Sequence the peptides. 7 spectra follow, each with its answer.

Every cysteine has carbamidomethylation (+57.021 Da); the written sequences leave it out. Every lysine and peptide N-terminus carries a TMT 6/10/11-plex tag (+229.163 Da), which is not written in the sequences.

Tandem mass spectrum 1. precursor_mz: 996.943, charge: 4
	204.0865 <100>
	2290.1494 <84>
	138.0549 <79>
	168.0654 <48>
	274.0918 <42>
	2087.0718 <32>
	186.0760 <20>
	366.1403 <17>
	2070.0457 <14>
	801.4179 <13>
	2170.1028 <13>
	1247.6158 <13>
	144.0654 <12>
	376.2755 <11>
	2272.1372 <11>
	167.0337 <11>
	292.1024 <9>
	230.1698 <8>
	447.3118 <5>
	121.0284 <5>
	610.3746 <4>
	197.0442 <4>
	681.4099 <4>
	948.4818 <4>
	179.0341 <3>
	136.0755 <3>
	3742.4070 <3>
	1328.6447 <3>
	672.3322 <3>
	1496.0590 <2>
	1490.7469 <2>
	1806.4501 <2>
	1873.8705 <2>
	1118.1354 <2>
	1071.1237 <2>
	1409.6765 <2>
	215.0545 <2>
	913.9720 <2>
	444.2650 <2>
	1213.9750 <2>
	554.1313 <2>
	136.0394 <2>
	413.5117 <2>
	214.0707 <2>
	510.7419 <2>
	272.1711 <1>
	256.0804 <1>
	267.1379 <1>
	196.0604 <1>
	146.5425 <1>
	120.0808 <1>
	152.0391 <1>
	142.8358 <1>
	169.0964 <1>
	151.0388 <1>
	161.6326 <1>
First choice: VDLEDFENNTAYAK with an N-glycan of about 1898 Da, composition not settled - very likely, 90%
Peak labels: 120.0808 -> immonium F; 136.0755 -> immonium Y; 138.0549 -> ox HexNAc fragment; 144.0654 -> ox HexNAc fragment; 168.0654 -> ox HexNAc-2H2O; 186.0760 -> ox HexNAc-H2O; 204.0865 -> ox HexNAc; 230.1698 -> whole tag; 274.0918 -> ox NeuAc-H2O; 292.1024 -> ox NeuAc; 366.1403 -> ox HexHexNAc; 376.2755 -> y1; 444.2650 -> b2; 447.3118 -> y2; 610.3746 -> y3; 681.4099 -> y4; 801.4179 -> b5; 948.4818 -> b6; 2087.0718 -> Y0; 2290.1494 -> Y1

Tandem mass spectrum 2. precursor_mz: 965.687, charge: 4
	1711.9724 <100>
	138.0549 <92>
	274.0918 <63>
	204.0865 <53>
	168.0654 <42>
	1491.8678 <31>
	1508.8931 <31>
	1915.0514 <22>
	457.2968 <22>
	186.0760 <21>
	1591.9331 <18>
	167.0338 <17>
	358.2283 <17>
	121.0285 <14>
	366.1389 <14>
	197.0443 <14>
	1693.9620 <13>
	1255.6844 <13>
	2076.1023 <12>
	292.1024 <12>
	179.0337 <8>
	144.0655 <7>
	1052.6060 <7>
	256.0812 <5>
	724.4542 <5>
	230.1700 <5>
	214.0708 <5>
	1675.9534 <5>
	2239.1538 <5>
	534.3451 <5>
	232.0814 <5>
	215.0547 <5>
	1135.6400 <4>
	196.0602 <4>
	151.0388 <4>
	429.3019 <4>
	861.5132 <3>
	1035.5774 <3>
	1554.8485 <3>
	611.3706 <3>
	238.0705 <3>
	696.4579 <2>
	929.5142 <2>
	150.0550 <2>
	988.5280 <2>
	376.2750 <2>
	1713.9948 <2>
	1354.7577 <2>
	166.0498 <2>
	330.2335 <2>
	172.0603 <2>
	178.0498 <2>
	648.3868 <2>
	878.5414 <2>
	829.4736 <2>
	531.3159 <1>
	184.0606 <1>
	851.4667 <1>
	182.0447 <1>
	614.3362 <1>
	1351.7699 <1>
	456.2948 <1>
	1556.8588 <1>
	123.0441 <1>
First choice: QVPGLHN[Glycan:HexNAc4Hex5Fuc1NeuAc2]GTK - very likely, 90%
Peak labels: 138.0549 -> ox HexNAc fragment; 144.0655 -> ox HexNAc fragment; 168.0654 -> ox HexNAc-2H2O; 186.0760 -> ox HexNAc-H2O; 204.0865 -> ox HexNAc; 230.1700 -> whole tag; 274.0918 -> ox NeuAc-H2O; 292.1024 -> ox NeuAc; 330.2335 -> a1; 358.2283 -> b1; 366.1389 -> ox HexHexNAc; 376.2750 -> y1; 429.3019 -> a2; 457.2968 -> b2; 534.3451 -> y3; 611.3706 -> b4; 648.3868 -> y4; 696.4579 -> a5; 724.4542 -> b5; 861.5132 -> b6; 929.5142 -> Y1+Fuc^2+; 1035.5774 -> y8-NH3; 1052.6060 -> y8; 1508.8931 -> Y0; 1711.9724 -> Y1; 1915.0514 -> Y2; 2239.1538 -> Y4

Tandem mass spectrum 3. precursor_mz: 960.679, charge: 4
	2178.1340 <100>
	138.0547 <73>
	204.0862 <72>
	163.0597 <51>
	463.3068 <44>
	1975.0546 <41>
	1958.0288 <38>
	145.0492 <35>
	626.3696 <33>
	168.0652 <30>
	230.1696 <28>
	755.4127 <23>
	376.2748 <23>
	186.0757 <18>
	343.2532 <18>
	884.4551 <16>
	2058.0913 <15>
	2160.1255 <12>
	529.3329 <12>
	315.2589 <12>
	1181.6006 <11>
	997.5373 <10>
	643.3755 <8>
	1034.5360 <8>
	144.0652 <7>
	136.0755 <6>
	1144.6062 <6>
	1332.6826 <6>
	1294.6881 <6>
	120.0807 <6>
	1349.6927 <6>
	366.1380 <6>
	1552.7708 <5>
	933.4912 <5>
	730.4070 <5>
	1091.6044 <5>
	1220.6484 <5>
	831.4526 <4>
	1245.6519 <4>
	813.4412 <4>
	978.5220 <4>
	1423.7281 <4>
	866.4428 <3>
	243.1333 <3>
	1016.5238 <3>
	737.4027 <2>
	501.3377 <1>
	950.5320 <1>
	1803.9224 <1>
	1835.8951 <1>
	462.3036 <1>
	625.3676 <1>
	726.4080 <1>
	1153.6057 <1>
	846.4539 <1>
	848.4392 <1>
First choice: LWN[Glycan:HexNAc2Hex9]STFLEEYSK - very likely, 90%
Peak labels: 120.0807 -> immonium F; 136.0755 -> immonium Y; 138.0547 -> ox HexNAc fragment; 144.0652 -> ox HexNAc fragment; 168.0652 -> ox HexNAc-2H2O; 186.0757 -> ox HexNAc-H2O; 204.0862 -> ox HexNAc; 230.1696 -> whole tag; 243.1333 -> internal LE; 315.2589 -> a1; 343.2532 -> b1; 366.1380 -> ox HexHexNAc; 376.2748 -> y1; 463.3068 -> y2; 501.3377 -> a2; 529.3329 -> b2; 625.3676 -> b3-H2O; 626.3696 -> y3; 643.3755 -> b3; 730.4070 -> b4; 737.4027 -> y4-H2O; 755.4127 -> y4; 813.4412 -> b5-H2O; 831.4526 -> b5; 866.4428 -> y5-H2O; 884.4551 -> y5; 950.5320 -> a6; 978.5220 -> b6; 997.5373 -> y6; 1091.6044 -> b7; 1144.6062 -> y7; 1220.6484 -> b8; 1245.6519 -> y8; 1332.6826 -> y9; 1349.6927 -> b9; 1975.0546 -> Y0; 2178.1340 -> Y1

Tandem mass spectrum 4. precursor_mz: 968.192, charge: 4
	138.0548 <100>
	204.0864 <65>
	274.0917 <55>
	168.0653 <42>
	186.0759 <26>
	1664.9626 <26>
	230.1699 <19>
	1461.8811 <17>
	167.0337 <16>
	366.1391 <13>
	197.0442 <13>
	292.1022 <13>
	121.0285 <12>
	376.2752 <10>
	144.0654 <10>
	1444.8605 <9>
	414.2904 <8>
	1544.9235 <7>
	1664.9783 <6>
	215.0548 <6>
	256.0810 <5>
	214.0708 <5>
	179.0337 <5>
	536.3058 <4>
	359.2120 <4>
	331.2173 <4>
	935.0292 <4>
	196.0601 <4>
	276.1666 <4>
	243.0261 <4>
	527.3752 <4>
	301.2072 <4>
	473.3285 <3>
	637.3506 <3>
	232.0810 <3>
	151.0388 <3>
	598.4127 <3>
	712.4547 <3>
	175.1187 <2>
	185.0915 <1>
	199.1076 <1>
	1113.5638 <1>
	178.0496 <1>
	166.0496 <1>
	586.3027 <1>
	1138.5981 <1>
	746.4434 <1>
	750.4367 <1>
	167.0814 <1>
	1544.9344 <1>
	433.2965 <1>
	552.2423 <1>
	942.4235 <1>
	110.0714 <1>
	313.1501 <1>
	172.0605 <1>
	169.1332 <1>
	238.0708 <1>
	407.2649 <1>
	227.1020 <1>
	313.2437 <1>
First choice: AIIAN[Glycan:HexNAc5Hex5NeuAc2]LTCK - very likely, 90%
Peak labels: 138.0548 -> ox HexNAc fragment; 144.0654 -> ox HexNAc fragment; 168.0653 -> ox HexNAc-2H2O; 186.0759 -> ox HexNAc-H2O; 204.0864 -> ox HexNAc; 230.1699 -> whole tag; 274.0917 -> ox NeuAc-H2O; 292.1022 -> ox NeuAc; 301.2072 -> b1; 366.1391 -> ox HexHexNAc; 376.2752 -> y1; 414.2904 -> b2; 527.3752 -> b3; 536.3058 -> y2; 598.4127 -> b4; 637.3506 -> y3; 712.4547 -> b5; 750.4367 -> y4; 1461.8811 -> Y0; 1664.9626 -> Y1

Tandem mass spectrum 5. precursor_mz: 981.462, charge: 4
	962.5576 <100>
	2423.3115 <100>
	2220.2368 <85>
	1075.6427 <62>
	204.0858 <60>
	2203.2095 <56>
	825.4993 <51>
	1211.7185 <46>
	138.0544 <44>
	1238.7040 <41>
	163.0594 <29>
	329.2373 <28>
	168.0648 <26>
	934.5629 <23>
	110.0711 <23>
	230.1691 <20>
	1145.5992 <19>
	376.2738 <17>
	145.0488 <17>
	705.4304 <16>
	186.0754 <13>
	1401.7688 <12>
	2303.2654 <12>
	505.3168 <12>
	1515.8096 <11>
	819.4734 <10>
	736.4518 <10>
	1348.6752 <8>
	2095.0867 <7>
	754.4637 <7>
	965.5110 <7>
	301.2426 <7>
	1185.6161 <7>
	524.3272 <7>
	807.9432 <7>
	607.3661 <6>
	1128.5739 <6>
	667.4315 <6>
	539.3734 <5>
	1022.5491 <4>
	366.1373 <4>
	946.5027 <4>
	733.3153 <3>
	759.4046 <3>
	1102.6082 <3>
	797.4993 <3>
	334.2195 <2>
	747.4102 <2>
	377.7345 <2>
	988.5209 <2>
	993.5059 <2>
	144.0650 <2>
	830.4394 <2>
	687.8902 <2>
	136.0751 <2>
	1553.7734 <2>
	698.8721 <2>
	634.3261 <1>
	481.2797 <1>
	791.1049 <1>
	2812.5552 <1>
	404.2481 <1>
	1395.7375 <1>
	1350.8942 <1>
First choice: VPLQSAHLYYN[Glycan:HexNAc2Hex8]VTEK - very likely, 90%
Peak labels: 110.0711 -> immonium H; 136.0751 -> immonium Y; 138.0544 -> ox HexNAc fragment; 144.0650 -> ox HexNAc fragment; 168.0648 -> ox HexNAc-2H2O; 186.0754 -> ox HexNAc-H2O; 204.0858 -> ox HexNAc; 230.1691 -> whole tag; 301.2426 -> a1; 329.2373 -> b1; 366.1373 -> ox HexHexNAc; 376.2738 -> y1; 505.3168 -> y2; 539.3734 -> b3; 634.3261 -> internal PLQSAH; 667.4315 -> b4; 705.4304 -> y4; 736.4518 -> b5-H2O; 754.4637 -> b5; 797.4993 -> a6; 807.9432 -> b12^2+; 819.4734 -> y5; 825.4993 -> b6; 934.5629 -> a7; 946.5027 -> y14^2+; 962.5576 -> b7; 965.5110 -> y6-NH3; 1075.6427 -> b8; 1128.5739 -> y7-NH3; 1145.5992 -> y7; 1238.7040 -> b9; 1395.7375 -> y9; 1401.7688 -> b10; 1515.8096 -> b11; 2220.2368 -> Y0; 2423.3115 -> Y1

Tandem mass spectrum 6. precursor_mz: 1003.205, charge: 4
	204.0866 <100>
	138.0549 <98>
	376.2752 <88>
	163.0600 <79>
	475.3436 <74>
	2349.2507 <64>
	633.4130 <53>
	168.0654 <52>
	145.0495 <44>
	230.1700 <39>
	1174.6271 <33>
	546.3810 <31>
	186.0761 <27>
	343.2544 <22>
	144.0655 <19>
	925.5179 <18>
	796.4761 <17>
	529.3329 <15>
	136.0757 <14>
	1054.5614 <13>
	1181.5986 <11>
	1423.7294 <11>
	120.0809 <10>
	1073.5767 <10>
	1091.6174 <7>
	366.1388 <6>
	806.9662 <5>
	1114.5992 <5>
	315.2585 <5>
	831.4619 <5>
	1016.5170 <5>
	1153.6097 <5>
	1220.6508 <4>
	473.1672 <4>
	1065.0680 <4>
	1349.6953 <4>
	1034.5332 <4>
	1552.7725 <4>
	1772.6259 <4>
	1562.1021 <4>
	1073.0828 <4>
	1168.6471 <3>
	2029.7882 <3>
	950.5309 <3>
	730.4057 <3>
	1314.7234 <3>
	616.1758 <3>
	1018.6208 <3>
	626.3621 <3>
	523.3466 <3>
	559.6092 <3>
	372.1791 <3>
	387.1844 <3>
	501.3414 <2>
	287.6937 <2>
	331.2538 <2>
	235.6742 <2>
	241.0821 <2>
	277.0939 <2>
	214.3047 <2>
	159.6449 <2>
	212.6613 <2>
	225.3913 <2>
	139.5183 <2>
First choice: LWN[Glycan:HexNAc2Hex9]STFLEEYSAVK - very likely, 90%
Peak labels: 120.0809 -> immonium F; 136.0757 -> immonium Y; 138.0549 -> ox HexNAc fragment; 144.0655 -> ox HexNAc fragment; 168.0654 -> ox HexNAc-2H2O; 186.0761 -> ox HexNAc-H2O; 204.0866 -> ox HexNAc; 230.1700 -> whole tag; 315.2585 -> a1; 343.2544 -> b1; 366.1388 -> ox HexHexNAc; 372.1791 -> internal LEE; 376.2752 -> y1; 475.3436 -> y2; 501.3414 -> a2; 529.3329 -> b2; 546.3810 -> y3; 633.4130 -> y4; 730.4057 -> b4; 796.4761 -> y5; 831.4619 -> b5; 925.5179 -> y6; 1054.5614 -> y7; 1073.0828 -> Y0^2+; 1091.6174 -> b7; 1174.6271 -> Y1^2+; 1220.6508 -> b8; 1314.7234 -> y9; 1349.6953 -> b9

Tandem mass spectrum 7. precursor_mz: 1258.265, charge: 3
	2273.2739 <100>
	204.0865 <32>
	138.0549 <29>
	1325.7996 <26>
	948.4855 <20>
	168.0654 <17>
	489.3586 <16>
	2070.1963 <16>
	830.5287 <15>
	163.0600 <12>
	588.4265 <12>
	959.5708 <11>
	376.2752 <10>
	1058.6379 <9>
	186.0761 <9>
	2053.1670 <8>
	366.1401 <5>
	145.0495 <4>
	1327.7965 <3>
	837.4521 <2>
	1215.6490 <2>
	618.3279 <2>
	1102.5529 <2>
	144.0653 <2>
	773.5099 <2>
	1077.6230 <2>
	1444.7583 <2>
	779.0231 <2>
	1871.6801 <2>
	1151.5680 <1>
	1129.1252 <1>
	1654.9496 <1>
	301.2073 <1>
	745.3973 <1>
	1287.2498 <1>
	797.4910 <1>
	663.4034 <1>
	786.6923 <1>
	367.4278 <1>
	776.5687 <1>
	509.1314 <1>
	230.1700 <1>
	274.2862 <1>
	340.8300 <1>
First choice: AN[Glycan:HexNAc2Hex8]TTQPGIVEGGQVLK - very likely, 90%
Peak labels: 138.0549 -> ox HexNAc fragment; 144.0653 -> ox HexNAc fragment; 168.0654 -> ox HexNAc-2H2O; 186.0761 -> ox HexNAc-H2O; 204.0865 -> ox HexNAc; 230.1700 -> whole tag; 301.2073 -> b1; 366.1401 -> ox HexHexNAc; 376.2752 -> y1; 489.3586 -> y2; 588.4265 -> y3; 663.4034 -> y11^2+; 745.3973 -> b5; 773.5099 -> y5; 830.5287 -> y6; 959.5708 -> y7; 1058.6379 -> y8; 1325.7996 -> y11; 2070.1963 -> Y0; 2273.2739 -> Y1

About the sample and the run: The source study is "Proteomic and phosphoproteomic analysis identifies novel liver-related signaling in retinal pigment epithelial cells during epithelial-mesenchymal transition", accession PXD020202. The sample was obtained from Homo sapiens. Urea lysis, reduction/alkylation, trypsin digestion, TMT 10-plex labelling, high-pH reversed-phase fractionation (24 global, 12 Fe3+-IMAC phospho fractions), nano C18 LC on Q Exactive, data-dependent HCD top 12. The proteins were cleaved with trypsin. Mass spectrometer used: Q Exactive. Note that fragments of known charge are reported as if singly charged.